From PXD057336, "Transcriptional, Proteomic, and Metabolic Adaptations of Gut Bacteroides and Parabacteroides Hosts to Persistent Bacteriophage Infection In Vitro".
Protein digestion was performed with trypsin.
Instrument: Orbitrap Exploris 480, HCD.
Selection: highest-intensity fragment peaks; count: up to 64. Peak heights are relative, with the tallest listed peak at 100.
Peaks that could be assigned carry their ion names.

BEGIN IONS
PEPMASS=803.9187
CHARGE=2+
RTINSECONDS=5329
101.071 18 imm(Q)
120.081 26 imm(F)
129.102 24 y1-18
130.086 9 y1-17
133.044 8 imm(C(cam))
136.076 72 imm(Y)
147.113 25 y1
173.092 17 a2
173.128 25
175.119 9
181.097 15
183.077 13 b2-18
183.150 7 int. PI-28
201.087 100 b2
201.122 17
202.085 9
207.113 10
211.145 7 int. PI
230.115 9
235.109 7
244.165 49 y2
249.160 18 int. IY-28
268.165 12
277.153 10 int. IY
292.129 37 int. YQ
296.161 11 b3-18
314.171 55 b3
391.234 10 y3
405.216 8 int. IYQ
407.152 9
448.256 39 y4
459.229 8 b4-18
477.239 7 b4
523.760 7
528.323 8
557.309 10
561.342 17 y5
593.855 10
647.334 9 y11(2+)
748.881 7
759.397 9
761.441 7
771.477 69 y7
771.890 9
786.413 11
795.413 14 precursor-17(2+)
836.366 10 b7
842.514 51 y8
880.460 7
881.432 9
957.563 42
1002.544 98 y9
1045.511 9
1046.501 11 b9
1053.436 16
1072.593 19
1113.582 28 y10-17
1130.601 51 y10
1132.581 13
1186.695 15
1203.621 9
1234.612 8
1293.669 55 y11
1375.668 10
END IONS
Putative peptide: EAIYQC[+57.0215]APIIGFPK (99%)
Mods: carbamidomethylation on C6; Molecular formula: C75H115N17O20S; Precursor error: +0.2 ppm; Matched intensity: 73%; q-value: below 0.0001